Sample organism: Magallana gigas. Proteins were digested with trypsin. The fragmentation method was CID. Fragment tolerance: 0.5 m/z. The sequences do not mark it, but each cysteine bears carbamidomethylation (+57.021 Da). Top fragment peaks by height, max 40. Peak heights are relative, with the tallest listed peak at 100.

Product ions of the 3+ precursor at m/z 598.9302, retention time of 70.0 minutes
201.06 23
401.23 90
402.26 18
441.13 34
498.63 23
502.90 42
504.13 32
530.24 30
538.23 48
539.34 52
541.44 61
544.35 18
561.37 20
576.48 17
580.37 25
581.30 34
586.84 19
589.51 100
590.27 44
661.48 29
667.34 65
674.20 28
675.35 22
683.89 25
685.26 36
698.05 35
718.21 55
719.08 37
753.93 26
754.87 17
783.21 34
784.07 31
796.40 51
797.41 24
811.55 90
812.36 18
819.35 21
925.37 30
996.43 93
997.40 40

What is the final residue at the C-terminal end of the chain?
Arginine (R)

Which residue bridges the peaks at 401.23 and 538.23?
Observed difference: 137.00. Matching residue: histidine (H). Residue mass: 137.06.

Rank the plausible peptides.
[Acetyl]-MDADKDTYQFHPER
Estimated probability: 99%
Runners-up: none in contention

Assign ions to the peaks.
y3 at 401.23, y3^2 at 201.06, y4 at 538.23, y5 at 685.26, y8^2 at 539.34, y10^3 at 441.13, y12^2 at 753.93, y12^3 at 502.90, y13^2 at 811.55, y13^3 at 541.44, b7 at 819.35, b11^2 at 698.05, b6 or y11^2 at 718.21, y3 13C at 402.26

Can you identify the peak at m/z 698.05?
It is b11^2 at m/z 698.05: the first 11 residues (MDADKDTYQFH), charge 2+.